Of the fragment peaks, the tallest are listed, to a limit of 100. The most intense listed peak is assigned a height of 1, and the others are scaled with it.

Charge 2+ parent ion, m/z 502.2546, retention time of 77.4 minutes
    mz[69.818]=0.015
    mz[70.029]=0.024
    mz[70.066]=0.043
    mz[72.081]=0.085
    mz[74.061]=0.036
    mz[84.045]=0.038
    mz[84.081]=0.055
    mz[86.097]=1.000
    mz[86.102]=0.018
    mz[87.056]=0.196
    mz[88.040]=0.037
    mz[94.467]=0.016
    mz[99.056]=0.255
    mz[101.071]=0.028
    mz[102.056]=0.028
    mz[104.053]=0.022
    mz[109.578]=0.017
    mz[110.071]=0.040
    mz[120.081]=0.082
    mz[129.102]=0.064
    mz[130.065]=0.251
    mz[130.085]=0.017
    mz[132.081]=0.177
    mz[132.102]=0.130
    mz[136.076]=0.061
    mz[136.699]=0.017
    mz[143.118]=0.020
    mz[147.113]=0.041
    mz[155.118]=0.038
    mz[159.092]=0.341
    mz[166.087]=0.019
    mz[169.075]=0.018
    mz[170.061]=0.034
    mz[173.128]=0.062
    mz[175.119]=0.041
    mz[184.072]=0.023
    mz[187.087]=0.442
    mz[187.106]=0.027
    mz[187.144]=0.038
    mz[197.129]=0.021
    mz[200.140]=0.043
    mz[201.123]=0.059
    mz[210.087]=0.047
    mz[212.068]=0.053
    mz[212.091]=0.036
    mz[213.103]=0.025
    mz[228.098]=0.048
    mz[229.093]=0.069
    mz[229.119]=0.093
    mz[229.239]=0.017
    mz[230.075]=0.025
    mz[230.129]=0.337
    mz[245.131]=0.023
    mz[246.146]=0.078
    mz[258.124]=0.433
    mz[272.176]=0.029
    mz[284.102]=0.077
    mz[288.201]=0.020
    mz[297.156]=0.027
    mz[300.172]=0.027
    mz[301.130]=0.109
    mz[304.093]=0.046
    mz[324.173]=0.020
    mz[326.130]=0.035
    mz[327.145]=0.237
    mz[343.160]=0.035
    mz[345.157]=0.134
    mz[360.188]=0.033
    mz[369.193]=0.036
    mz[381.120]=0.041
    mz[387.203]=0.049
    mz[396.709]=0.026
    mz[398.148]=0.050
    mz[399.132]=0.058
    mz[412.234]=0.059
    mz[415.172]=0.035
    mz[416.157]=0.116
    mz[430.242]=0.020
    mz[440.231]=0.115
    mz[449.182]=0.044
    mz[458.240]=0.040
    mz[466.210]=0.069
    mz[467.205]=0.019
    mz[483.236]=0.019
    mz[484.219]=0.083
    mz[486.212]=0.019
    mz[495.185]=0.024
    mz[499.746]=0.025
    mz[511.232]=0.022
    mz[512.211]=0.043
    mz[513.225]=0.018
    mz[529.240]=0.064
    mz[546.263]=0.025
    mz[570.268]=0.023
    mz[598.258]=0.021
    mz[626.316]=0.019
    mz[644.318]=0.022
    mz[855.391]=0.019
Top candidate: AWSIWNNI (prob. 0.99)
PTMs: none; Calculated monoisotopic mass: 1002.4923 Da; Bond coverage: 6 of 7; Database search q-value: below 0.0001; Measured neutral mass: 1002.495 Da; Residues whose order the peaks leave open: A1-W2
Explained peaks:
86.097,immonium L/I
258.124,b2
159.092,immonium W
230.129,a2
327.145,b3-H2O
87.056,immonium N
345.157,b3
132.102,y1
440.231,b4-H2O
301.130,internal-WN
229.119,y2-NH3
246.146,y2
229.093,internal-NN
529.240,y4-NH3
173.128,internal-SI-CO
201.123,internal-SI
387.203,internal-WSI
458.240,b4
369.193,internal-WSI-H2O
343.160,y3-NH3
415.172,internal-WNN
360.188,y3
272.176,internal-IW-CO
300.172,internal-IW
546.263,y4
644.318,b5
430.242,a4

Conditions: The specimen is from Maribacter sp. MAR_2009_72. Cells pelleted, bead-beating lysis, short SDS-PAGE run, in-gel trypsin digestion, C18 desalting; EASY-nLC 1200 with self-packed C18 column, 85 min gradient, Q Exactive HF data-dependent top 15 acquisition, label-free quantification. Sample details: strain: MAR_2009_72 (DSM 29384); material: cells; medium: HaHa_100V with 0.3 g/L casamino acids; treatment: galactose; dose: 2 g/L; time: harvest at OD600 0.25. Digestion was done with trypsin. The peptide ions were fragmented by HCD; the mass spectrometer was Q Exactive HF.